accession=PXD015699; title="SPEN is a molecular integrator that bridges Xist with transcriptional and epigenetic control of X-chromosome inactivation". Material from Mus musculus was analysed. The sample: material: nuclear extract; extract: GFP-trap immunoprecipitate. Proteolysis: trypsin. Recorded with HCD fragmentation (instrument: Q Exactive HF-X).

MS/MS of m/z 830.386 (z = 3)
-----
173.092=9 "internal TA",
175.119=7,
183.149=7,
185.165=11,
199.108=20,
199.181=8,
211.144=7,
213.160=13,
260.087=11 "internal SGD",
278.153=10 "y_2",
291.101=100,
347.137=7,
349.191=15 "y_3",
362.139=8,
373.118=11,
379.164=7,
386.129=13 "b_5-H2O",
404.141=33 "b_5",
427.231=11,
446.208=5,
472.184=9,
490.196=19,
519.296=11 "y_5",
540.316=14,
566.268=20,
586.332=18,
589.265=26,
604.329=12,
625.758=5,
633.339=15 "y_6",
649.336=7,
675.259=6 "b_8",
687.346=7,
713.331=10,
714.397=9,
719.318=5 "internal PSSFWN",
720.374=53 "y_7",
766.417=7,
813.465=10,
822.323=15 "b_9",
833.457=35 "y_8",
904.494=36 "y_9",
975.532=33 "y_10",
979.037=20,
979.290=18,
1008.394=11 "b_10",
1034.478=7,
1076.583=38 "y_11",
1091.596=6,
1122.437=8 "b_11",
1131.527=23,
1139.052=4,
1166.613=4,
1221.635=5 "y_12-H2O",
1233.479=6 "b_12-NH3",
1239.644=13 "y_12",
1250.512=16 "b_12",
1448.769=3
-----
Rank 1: SGSGDPSSFWNQYTAALSNGLAMK (99%)
PTMs: none; Calculated mass: 2488.1329 Da; Matched intensity: 45%; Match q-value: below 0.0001; Organism: Mus musculus; Measured neutral mass: 2488.136 Da; Order not fixed by the main ion series: S1-D5, P6-S8, G20-L21, M23-K24